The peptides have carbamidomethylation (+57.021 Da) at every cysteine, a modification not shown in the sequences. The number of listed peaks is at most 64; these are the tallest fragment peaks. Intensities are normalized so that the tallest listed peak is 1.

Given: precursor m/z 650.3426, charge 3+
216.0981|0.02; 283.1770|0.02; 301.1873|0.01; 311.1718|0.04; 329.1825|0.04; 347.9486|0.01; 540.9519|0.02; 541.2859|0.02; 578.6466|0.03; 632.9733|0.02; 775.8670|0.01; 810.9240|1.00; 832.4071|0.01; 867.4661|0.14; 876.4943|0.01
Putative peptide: NTIPFDQEKPFVTSGIR
Assignment confidence: possible
Precursor neutral mass: 1948.006 Da
Fragment assignments: 216.10 is b2+, 301.19 is a3+, 311.17 is b3-H2O+, 329.18 is b3+, 540.95 is y14+++, 541.29 is y14+++ M+1, 578.65 is y15+++, 810.92 is y14++, 867.47 is y15++, 876.49 is y8+

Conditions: The sample is from Staphylococcus aureus. Recorded for this sample: strain: USA300 JE2; material: cells; medium: tryptic soy agar with 100 mM MgCl2; time: 24 h growth; extract: streptavidin enrichment of probe-labelled proteins. Enzyme used for proteolysis: trypsin. The mass spectrometer used was LTQ Orbitrap, with CID as the fragmentation method.